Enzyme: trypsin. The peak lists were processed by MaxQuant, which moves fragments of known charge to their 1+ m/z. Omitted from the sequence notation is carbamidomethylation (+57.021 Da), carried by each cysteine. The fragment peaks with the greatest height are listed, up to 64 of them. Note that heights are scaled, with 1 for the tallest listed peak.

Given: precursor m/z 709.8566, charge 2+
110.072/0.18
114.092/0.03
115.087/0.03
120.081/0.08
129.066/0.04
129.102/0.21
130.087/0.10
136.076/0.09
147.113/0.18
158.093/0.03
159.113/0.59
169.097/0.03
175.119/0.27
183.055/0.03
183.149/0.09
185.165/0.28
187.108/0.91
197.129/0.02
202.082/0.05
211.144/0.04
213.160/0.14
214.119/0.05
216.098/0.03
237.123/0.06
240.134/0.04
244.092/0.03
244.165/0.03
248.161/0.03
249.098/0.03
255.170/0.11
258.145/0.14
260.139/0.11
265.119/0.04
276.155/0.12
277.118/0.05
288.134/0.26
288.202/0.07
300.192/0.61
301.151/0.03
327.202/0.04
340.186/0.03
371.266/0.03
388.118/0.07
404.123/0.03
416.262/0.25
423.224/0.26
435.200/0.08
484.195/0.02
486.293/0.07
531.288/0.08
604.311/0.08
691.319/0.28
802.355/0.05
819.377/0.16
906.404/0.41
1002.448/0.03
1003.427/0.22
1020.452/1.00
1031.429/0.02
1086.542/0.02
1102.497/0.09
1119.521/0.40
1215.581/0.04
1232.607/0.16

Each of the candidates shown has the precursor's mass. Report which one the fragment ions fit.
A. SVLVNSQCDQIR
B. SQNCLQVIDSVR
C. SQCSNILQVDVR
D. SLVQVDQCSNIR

The answer is A. Count of matched b and y ions: 12 for A, 2 for B, 2 for C and 4 for D.

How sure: 99%
Fragment ions:
158.093 → y1-NH3
159.113 → a2
169.097 → b2-H2O
175.119 → y1
185.165 → internal-VL-CO
187.108 → b2
202.082 → internal-NS
213.160 → internal-VL
214.119 → internal-VN
216.098 → internal-SQ
244.092 → internal-DQ
288.202 → y2
300.192 → b3
301.151 → internal-VNS
327.202 → internal-LVN
404.123 → internal-QCD
416.262 → y3
531.288 → y4
691.319 → y5
802.355 → y6-NH3
819.377 → y6
906.404 → y7
1002.448 → y8-H2O
1003.427 → y8-NH3
1020.452 → y8
1102.497 → y9-NH3
1119.521 → y9
1215.581 → y10-NH3
1232.607 → y10